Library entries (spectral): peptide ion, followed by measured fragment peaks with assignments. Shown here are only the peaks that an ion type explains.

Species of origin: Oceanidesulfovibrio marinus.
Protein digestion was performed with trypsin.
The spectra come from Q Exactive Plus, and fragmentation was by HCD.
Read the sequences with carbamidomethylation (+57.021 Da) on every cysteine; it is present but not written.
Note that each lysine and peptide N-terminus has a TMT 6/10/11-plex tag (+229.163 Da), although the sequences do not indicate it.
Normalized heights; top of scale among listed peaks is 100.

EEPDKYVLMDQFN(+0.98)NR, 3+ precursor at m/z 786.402
```
120.081/8 = immonium F;
175.119/11 = y1;
230.170/20 = whole tag;
272.135/9 = y2-NH3;
289.161/100 = y2;
359.212/5 = b1;
404.188/6 = y3;
488.254/9 = b2;
529.298/4 = b5++;
610.833/6 = b6++;
660.365/9 = b7++;
679.315/6 = y5;
700.334/11 = b4;
716.907/8 = b8++;
780.398/4 = precursor-H2O+++;
782.429/4 = b9++;
829.431/6 = y11++;
839.941/17 = b10++;
903.967/4 = b11++;
1035.017/26 = b13++
```
Match confidence: 99%